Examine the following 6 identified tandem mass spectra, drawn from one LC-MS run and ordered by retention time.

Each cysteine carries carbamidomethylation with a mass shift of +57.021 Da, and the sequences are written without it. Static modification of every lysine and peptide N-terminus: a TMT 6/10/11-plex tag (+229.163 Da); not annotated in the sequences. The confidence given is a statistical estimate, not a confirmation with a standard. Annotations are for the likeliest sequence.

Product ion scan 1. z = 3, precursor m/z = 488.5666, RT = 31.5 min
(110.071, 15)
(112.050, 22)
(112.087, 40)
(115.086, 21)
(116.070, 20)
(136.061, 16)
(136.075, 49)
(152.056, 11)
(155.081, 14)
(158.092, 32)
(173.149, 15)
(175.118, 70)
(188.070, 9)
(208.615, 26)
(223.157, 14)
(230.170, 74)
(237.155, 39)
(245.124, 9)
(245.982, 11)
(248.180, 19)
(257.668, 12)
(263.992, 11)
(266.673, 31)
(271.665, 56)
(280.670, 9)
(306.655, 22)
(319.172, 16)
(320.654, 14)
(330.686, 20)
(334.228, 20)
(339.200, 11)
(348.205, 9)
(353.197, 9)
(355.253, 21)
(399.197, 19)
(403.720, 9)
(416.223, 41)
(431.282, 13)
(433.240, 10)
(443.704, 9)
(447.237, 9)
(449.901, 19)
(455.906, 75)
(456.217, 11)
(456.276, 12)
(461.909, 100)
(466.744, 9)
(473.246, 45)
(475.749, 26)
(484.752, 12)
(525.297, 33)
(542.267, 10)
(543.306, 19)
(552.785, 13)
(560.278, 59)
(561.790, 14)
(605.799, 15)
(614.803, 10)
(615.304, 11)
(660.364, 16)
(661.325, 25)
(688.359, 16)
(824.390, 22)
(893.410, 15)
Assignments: imm R-NH3 112.087; imm Y 136.075; int GP 155.081; y1-NH3 158.092; y1 175.118; y4^2 208.615; cleaved tag 230.170; b2^2 237.155; y2-NH3 245.124; b3-H3PO4^2 271.665; y3 319.172; b3^2 320.654; b4-H3PO4^2 353.197; y4-NH3 399.197; b5-H3PO4^2 403.720; y4 416.223; b5-H2O^2 443.704; b6-H3PO4^2 447.237; p-H3PO4^3 455.906; y5-NH3 456.217; b2-NH3 456.276; y5 473.246; b7-H3PO4^2 475.749; y6-H2O 542.267; b9-H3PO4^2 552.785; y6 560.278; y7 661.325; y8 824.390; y9-H3PO4 893.410
Ranked matches:
* SRS[Phospho]YTSGPGSR (99%)
Elemental formula: C54[13C]4H96N18[15N]O23P
Theoretical neutral mass: 1462.6769 Da
Source protein: Keratin, type II cytoskeletal 8 (KRT8, P05787)
Stretches of unproven order: S1-R2, G9-S10

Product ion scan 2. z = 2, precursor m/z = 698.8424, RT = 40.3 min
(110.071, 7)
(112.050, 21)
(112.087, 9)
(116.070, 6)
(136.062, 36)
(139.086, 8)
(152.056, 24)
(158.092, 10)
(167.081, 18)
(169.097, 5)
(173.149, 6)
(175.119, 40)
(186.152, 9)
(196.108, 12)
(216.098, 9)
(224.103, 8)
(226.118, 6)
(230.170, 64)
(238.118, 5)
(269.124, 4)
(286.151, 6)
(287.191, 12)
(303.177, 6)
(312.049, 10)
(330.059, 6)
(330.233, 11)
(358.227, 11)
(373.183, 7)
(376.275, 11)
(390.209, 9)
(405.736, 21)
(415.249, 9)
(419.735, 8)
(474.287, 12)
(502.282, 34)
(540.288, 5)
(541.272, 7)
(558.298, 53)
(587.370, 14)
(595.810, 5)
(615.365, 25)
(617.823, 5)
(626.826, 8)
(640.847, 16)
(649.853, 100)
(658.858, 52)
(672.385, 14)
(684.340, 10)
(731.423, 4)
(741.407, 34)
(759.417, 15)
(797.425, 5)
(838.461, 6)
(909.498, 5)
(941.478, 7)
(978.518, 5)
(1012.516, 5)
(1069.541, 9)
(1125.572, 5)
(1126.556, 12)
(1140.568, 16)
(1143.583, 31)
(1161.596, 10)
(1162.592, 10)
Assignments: imm R-NH3 112.087; y1-NH3 158.092; int PA 169.097; y1 175.119; int SQ 216.098; cleaved tag 230.170; y2-NH3 286.151; b1 287.191; y2 303.177; a2 330.233; b2 358.227; y3-NH3 373.183; y3 390.209; b3 415.249; a4 474.287; b4 502.282; y5-H2O 540.288; y5-NH3 541.272; y5 558.298; a5 587.370; b5 615.365; p-H3PO4^2 649.853; b6 672.385; y7-H3PO4 684.340; b7-H3PO4 741.407; y8-H3PO4 797.425; b8-H3PO4 838.461; b9-H3PO4 909.498; y10-H3PO4 941.478; y11-H3PO4 1012.516
Ranked matches:
* GAGSLGS[Phospho]PASQR (99%)
Elemental formula: C51[13C]4H95N17[15N]O22P
Theoretical neutral mass: 1395.6710 Da
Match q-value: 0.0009
Source protein: LIM domain kinase 1 (LIMK1, P53667)
Stretches of unproven order: P8-A9

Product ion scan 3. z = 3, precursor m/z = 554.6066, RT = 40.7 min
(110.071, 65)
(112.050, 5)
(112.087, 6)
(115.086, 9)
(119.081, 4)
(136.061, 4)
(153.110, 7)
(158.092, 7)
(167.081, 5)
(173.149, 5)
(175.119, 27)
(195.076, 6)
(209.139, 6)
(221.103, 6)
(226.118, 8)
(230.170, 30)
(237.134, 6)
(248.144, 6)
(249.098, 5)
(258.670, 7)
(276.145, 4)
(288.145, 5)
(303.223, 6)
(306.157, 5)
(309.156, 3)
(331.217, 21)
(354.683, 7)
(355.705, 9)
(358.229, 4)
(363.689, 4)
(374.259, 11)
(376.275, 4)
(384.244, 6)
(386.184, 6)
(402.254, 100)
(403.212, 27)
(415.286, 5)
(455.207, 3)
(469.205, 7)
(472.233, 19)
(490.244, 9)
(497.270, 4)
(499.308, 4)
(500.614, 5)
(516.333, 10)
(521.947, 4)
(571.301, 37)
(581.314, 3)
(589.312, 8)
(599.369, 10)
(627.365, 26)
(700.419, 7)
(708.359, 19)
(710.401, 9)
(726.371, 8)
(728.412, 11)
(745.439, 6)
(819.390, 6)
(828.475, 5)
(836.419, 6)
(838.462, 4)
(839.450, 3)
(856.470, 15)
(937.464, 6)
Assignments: imm H 110.071; imm R-NH3 112.087; y1-NH3 158.092; y1 175.119; int HV-CO 209.139; int PQ 226.118; cleaved tag 230.170; int HV 237.134; a1 303.223; y2 306.157; b1 331.217; y6-H3PO4^2 354.683; a2 374.259; b2-H2O 384.244; y3-NH3 386.184; b2 402.254; y3 403.212; y4-H3PO4 472.233; b7^2 497.270; b3 499.308; p-H3PO4^3 521.947; y5-H3PO4 571.301; b9-H3PO4^2 581.314; a4 599.369; b4 627.365; a5 700.419; y6-H3PO4 708.359; b5-H2O 710.401; b5 728.412; a6 828.475; y7-H3PO4 836.419; b6-H2O 838.462; b6-NH3 839.450; b6 856.470; y8-H3PO4 937.464
Ranked matches:
* TAPQTQHVS[Phospho]PMR (99%)
Elemental formula: C64[13C]4H114N20[15N]O23PS
Theoretical neutral mass: 1660.7959 Da
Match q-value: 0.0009
Source protein: Elongation factor 1-delta (EEF1D, P29692)
Stretches of unproven order: V8-S9

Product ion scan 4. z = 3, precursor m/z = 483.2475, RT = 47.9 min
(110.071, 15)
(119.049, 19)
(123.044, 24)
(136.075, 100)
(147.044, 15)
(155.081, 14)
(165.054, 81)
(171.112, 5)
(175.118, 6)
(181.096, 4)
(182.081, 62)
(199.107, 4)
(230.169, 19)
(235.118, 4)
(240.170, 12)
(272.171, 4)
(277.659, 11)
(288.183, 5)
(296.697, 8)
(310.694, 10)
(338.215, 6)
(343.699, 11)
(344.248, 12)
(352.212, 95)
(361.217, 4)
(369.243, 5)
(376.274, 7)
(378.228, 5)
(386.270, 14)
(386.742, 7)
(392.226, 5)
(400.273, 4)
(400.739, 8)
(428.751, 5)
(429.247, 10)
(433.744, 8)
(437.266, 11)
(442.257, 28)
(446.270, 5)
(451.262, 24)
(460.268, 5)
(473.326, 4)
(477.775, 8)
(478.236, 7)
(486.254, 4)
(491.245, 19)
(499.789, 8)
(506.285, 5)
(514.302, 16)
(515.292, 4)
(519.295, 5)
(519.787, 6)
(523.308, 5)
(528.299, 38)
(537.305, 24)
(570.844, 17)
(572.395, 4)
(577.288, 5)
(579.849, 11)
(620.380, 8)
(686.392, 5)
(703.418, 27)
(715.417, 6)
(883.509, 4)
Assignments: imm H 110.071; imm Y 136.075; int PG 155.081; int GI 171.112; int PT-H2O 181.096; y1 182.081; int PT 199.107; cleaved tag 230.169; int PH 235.118; b3^2 310.694; b4-H3PO4^2 352.212; b1 386.270; b5-H3PO4^2 400.739; b6-H3PO4^2 451.262; b6-H2O^2 491.245; b7-H3PO4^2 499.789; b8-H3PO4^2 528.299; b8^2 577.288; b3 620.380; b4-H3PO4 703.418
Ranked matches:
* RPHT[Phospho]PTPGIY (98%)
Elemental formula: C60[13C]4H100N16[15N]O19P
Theoretical neutral mass: 1446.7224 Da
Source protein: Transformer-2 protein homolog beta (TRA2B, P62995)
Stretches of unproven order: P2-H3, T4-G8

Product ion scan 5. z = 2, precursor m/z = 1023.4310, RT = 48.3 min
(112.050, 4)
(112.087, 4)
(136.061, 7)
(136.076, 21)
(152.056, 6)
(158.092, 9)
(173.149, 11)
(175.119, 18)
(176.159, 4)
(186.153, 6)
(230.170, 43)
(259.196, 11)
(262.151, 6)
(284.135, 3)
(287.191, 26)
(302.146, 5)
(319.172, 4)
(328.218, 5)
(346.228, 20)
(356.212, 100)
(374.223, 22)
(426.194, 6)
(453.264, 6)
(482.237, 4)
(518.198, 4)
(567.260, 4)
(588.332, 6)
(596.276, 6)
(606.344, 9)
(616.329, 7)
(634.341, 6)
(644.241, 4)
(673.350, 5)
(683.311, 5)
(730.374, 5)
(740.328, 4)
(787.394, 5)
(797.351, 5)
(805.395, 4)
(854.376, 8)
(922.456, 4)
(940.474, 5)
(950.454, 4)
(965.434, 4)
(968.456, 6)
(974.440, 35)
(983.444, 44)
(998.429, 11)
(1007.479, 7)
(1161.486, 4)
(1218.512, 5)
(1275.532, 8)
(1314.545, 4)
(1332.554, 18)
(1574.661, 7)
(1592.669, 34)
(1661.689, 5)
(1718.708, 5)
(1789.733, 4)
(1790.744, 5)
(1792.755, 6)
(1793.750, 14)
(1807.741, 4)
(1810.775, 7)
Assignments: imm R-NH3 112.087; imm Y 136.076; y1-NH3 158.092; y1 175.119; cleaved tag 230.170; a1 259.196; y2 262.151; b1 287.191; y3-NH3 302.146; y3 319.172; b2-H3PO4 356.212; a2 426.194; b3-H3PO4 453.264; y4 482.237; y6 596.276; b4-H3PO4 616.329; b5-H3PO4 673.350; y7 683.311; b6-H3PO4 730.374; y8 740.328; b7-H3PO4 787.394; y9 797.351; y10 854.376; b8-H3PO4 950.454; p-H3PO4^2 974.440; y12 998.429; b9-H3PO4 1007.479; y13 1161.486; y14 1218.512; y15 1275.532; y16-H2O 1314.545; y16 1332.554; y18-H2O 1574.661; y18 1592.669; y19-H3PO4 1661.689
Ranked matches:
* GS[Phospho]PYGGGYGSGGGSGGYGSR (99%)
Elemental formula: C80[13C]4H122N24[15N]O33P
Theoretical neutral mass: 2044.8479 Da
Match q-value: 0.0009
Source protein: Heterogeneous nuclear ribonucleoprotein A3 (HNRNPA3, P51991)
Stretches of unproven order: P3-Y4, G9-S10

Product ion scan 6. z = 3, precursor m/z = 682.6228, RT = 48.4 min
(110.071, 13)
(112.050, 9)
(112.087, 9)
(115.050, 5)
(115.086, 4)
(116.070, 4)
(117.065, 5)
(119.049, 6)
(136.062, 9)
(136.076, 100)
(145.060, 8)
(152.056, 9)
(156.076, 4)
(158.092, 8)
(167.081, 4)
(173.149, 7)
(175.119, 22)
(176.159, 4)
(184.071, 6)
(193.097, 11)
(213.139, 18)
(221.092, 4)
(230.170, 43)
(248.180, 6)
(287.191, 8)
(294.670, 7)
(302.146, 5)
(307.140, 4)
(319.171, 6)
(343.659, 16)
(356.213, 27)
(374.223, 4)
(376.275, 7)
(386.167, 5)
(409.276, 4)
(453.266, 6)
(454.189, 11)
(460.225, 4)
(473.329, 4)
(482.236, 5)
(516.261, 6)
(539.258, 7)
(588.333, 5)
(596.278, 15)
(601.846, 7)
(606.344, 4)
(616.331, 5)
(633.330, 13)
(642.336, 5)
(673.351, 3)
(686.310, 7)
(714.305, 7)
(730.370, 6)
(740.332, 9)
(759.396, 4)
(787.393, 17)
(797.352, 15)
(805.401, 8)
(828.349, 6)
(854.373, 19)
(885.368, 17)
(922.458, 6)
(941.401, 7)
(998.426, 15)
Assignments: imm R-NH3 112.087; int GG 115.050; int GS-CO 117.065; imm Y 136.076; int GS 145.060; y1-NH3 158.092; y1 175.119; int YG-CO 193.097; int YG 221.092; cleaved tag 230.170; b1 287.191; y3-NH3 302.146; y3 319.171; b2-H3PO4 356.213; b3-H3PO4 453.266; b2 454.189; y4 482.236; y5 539.258; y6 596.278; b4-H3PO4 616.331; b5-H3PO4 673.351; a4 686.310; b4 714.305; b6-H3PO4 730.370; y8 740.332; b7-H3PO4 787.393; y9 797.352; b6 828.349; y10 854.373; b7 885.368; y11 941.401; y12 998.426
Ranked matches:
* GS[Phospho]PYGGGYGSGGGSGGYGSR (99%)
Elemental formula: C80[13C]4H122N24[15N]O33P
Theoretical neutral mass: 2044.8479 Da
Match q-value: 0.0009
Source protein: Heterogeneous nuclear ribonucleoprotein A3 (HNRNPA3, P51991)
Stretches of unproven order: P3-Y4, G13-S14, G18-S19

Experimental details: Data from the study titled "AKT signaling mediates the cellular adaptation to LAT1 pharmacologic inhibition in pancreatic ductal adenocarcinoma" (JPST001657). Biological source: Homo sapiens. The study asks how pancreatic cancer cells adapt to pharmacologic inhibition of the amino acid transporter LAT1. MIA PaCa-2 cells were treated with the LAT1 inhibitor JPH203, and a second experiment combined it with the AKT inhibitor MK-2206. Each experiment is one TMT-multiplexed set: the phosphoproteomics set was enriched by IMAC and run as several fractions, and the combination set was run as two runs. Proteins were digested with trypsin. The peptides were measured on Q Exactive.